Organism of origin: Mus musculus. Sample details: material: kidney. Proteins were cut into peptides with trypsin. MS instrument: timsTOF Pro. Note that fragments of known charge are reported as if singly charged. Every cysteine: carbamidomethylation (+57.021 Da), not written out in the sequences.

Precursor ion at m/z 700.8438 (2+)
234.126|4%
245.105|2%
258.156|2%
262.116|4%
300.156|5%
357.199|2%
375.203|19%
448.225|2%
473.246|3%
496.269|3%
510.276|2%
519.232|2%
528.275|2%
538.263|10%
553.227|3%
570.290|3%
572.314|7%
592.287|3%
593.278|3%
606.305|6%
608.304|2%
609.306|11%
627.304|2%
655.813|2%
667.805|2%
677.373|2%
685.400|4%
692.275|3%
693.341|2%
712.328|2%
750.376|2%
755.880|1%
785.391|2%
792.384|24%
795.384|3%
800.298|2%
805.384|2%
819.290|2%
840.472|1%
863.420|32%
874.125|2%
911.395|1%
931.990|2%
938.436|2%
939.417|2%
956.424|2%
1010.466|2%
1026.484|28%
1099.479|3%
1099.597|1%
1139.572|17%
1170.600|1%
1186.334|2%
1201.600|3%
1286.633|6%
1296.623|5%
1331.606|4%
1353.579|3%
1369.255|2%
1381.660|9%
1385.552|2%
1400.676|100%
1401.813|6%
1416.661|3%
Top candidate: NFLYAWCGK[+86.0368]R (fairly high)
Precursor mass error: +1.7 ppm
Bonds covered: 6 of 9
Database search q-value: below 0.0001
Protein's organism: Mus musculus
Measured neutral mass: 1399.673 Da
Stretches of unproven order: C7-R10
Annotated peaks: a2 (234.126); b2 (262.116); b3-18 (357.199); b3 (375.203); a4 (510.276); b4 (538.263); y8^2+ (570.290); b5-17 (592.287); y4 (606.305); b5 (609.306); y5 (792.384); b6 (795.384); y6 (863.420); y7 (1026.484); y8 (1139.572); y9 (1286.633); precursor (1400.676)